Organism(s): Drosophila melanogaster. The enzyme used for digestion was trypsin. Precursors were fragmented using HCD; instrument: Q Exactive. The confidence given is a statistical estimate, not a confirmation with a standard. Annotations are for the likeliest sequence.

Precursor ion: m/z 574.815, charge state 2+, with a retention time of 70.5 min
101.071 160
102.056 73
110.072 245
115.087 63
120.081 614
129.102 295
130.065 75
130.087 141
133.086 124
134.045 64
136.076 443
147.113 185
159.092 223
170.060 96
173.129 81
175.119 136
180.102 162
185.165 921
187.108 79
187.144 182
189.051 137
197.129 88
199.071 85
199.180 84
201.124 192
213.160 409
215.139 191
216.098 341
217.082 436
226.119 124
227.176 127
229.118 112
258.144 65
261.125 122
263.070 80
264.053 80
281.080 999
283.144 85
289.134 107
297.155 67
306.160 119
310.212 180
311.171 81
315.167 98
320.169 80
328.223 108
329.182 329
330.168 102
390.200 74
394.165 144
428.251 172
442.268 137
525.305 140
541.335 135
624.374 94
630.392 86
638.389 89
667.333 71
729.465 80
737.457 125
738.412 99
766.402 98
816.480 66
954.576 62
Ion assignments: 101.071 is immonium Q | 134.045 is y1 | 185.165 is a2 | 213.160 is b2 | 217.082 is y2-64 | 263.070 is y2-18 | 281.080 is y2 | 297.155 is VSQ-18 internal | 310.212 is LLT-18 internal | 311.171 is SQL-18 internal | 315.167 is VSQ internal | 328.223 is LLT internal | 329.182 is SQL internal | 330.168 is y3-64 | 394.165 is y3 | 428.251 is b4 | 442.268 is SQLL internal | 541.335 is b5 | 737.457 is b7-18
Candidates:
1. IVSQLLTLM[Oxidation]D (confident, 99%)
Chemical formula: C50H89N11O17S | Intensity explained: 43% | Bonds covered: 6 of 9 | Specificity: one end was not made by the enzyme | Residues whose order the peaks leave open: I1-V2, S3-Q4, L6-T7